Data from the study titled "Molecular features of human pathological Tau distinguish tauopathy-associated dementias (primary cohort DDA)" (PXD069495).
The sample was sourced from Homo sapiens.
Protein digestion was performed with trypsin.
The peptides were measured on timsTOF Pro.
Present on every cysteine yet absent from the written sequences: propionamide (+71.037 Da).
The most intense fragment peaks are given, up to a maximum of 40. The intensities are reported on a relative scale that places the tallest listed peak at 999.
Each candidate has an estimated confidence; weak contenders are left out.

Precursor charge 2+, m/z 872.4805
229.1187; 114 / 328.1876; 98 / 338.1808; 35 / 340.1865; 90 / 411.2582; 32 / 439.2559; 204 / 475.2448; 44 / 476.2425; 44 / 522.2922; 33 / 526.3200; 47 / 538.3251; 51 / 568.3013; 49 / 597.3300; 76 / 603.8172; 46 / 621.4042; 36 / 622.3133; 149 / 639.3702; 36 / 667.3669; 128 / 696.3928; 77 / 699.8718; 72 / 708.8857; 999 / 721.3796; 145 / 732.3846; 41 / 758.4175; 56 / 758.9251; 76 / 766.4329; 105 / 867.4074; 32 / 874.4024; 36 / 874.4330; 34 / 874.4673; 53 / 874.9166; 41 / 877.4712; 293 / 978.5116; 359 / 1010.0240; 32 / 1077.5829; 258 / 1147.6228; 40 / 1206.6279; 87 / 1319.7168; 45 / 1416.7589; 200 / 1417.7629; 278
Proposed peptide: DLVPLEVTGVVFHYR
Reliability: near certain, 99%
PTMs: none
Formula: C82H126N20O22
Precursor mass error: +6.2 ppm
Share of listed intensity explained: 85%
Source protein: Neurocan core protein (NCAN, O14594)
Species: Homo sapiens
Identified fragments: 338.1808 [y2], 475.2448 [y3], 622.3133 [y4], 721.3796 [y5], 877.4712 [y7], 978.5116 [y8], 1077.5829 [y9], 1206.6279 [y10], 603.8172 [y10²⁺], 1319.7168 [y11], 1416.7589 [y12], 708.8857 [y12²⁺], 758.4175 [y13²⁺], 229.1187 [b2], 328.1876 [b3], 538.3251 [b5], 667.3669 [b6], 766.4329 [b7], 699.8718 [y12-H2O²⁺], 639.3702 [a6], 340.1865 [internal PLE], 439.2559 [internal VPLE], 758.9251 [y13²⁺ iso1], 1417.7629 [y12 iso1]